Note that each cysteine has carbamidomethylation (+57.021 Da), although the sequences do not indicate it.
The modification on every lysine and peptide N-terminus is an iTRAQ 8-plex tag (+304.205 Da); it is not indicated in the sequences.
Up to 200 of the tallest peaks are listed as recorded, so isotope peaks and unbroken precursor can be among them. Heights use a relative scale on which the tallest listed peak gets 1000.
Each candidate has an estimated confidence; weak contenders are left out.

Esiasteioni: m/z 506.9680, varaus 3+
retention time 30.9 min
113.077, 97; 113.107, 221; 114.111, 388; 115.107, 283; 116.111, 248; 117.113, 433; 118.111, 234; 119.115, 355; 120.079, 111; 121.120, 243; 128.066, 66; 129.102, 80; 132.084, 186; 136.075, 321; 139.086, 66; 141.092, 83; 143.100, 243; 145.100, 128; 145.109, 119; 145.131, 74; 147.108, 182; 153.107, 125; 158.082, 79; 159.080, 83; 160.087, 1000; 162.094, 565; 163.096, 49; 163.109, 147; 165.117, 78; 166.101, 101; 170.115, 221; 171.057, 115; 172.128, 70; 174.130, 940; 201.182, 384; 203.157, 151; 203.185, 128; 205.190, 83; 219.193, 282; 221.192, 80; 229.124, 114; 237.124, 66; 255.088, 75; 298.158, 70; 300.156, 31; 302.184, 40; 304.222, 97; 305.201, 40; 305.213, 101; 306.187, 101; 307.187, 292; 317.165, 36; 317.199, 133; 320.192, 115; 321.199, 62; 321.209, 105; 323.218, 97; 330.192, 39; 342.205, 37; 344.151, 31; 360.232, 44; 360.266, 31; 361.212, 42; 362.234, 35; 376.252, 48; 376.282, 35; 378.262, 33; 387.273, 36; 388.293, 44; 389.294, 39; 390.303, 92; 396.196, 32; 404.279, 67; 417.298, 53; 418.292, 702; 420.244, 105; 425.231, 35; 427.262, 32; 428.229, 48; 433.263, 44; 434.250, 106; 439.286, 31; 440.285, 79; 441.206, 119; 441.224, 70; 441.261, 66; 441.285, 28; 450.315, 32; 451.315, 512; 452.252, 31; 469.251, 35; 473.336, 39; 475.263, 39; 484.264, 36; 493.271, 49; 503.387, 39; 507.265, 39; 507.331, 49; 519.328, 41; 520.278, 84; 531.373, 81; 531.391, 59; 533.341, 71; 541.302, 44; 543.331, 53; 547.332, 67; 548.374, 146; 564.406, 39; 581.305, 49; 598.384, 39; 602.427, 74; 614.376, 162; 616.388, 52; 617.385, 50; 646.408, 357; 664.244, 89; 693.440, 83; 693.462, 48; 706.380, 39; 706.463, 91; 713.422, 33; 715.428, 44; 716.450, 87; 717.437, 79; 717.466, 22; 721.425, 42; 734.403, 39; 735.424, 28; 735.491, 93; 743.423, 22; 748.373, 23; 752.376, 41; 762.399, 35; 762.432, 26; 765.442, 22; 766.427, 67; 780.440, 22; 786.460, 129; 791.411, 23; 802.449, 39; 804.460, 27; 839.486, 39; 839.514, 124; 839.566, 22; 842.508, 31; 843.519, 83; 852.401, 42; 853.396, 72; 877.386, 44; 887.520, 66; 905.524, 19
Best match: LLDASTYK
Match confidence: 99%
Not ruled out: -
PTMs: only the fixed ones
Molecular formula: C55[13C]14H115N15[15N]2O20
Share of listed intensity explained: 30%
Backbone bonds with an ion: 7 of 7
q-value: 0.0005
Measured neutral mass: 1517.882 Da
Order not shown by the fragments: none
Matched peaks: 451.315 is y1+; 614.376 is y2+; 715.428 is y3+; 802.449 is y4+; 418.292 is b1+; 531.373 is b2+; 646.408 is b3+; 717.437 is b4+; 804.460 is b5+; 905.524 is b6+; 786.460 is b5-H2O+; 887.520 is b6-H2O+; 390.303 is a1+; 503.387 is a2+; 136.075 is Imm-Y; 113.107 is tag reporter; 114.111 is tag reporter; 115.107 is tag reporter; 116.111 is tag reporter; 117.113 is tag reporter; 118.111 is tag reporter; 119.115 is tag reporter; 121.120 is tag reporter

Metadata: The sample was sourced from Mus musculus. Sample details: material: cultured fibroblast cells; time: 24 h treatment; medium: DMEM with 10% fetal bovine serum; mixed in run: normal NIH-3T3 and Ras-transformed NIH-3T3 cells treated with vehicle (DMSO), geldanamycin, PU-H71 or pochoxime A. The enzyme used for digestion was trypsin. Data acquired on TripleTOF 5600.